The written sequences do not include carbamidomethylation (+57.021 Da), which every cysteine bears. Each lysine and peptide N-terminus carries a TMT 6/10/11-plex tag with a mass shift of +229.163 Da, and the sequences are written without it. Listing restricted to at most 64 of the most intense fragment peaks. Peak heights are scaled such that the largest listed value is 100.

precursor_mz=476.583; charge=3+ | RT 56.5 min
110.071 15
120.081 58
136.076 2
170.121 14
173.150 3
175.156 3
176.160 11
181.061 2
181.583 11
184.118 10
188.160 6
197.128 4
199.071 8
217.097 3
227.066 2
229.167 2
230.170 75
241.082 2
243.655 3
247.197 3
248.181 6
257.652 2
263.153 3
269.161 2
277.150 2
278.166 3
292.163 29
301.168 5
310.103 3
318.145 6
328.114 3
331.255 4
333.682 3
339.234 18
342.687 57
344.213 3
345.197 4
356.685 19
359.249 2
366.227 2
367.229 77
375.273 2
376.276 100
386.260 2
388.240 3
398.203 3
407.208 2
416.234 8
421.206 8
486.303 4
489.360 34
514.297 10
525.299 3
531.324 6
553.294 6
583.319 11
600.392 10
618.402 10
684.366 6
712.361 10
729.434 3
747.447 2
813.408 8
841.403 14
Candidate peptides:
1. HFS[+79.9663]EEIK | 99%
Formula: C56[13C]8H101N12[15N]2O20P
Calculated mass: 1426.7263 Da
Share of listed intensity explained: 69%
Backbone bonds with an ion: 6 of 6
Protein's organism: Plasmodium falciparum
Neutral mass: 1426.727 Da
Residues whose order the peaks leave open: none
Peak labels:
| m/z | ion |
|---|---|
| 110.071 | imm H |
| 120.081 | imm F |
| 184.118 | b1^2 |
| 230.170 | intact tag |
| 257.652 | b2^2 |
| 292.163 | b3-H3PO4^2 |
| 339.234 | a1 |
| 356.685 | b4-H3PO4^2 |
| 359.249 | y1-NH3 |
| 367.229 | b1 |
| 376.276 | y1 |
| 421.206 | b5-H3PO4^2 |
| 486.303 | a2 |
| 489.360 | y2 |
| 514.297 | b2 |
| 583.319 | b3-H3PO4 |
| 600.392 | y3-H2O |
| 618.402 | y3 |
| 712.361 | b4-H3PO4 |
| 729.434 | y4-H2O |
| 747.447 | y4 |
| 841.403 | b5-H3PO4 |

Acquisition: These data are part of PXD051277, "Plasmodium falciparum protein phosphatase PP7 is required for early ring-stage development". Species sampled: Plasmodium falciparum 3D7. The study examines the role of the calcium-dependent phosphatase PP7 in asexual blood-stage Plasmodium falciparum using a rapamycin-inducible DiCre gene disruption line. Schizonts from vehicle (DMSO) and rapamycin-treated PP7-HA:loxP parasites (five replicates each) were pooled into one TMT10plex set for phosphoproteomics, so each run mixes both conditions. Experimental condition: strain: 3D7 DiCre PP7-HA:loxP; material: schizonts (saponin-lysed parasite pellet); medium: RPMI 1640 with Albumax II in human erythrocytes; extract: SMOAC phosphopeptide enrichment, basic reversed-phase fractionation; tmt channels: vehicle (DMSO) vs rapamycin-induced PP7 disruption, 5 each; fraction: fraction 4. Proteins were subjected to digestion with trypsin. Fragmentation by HCD; spectra measured on Orbitrap Eclipse.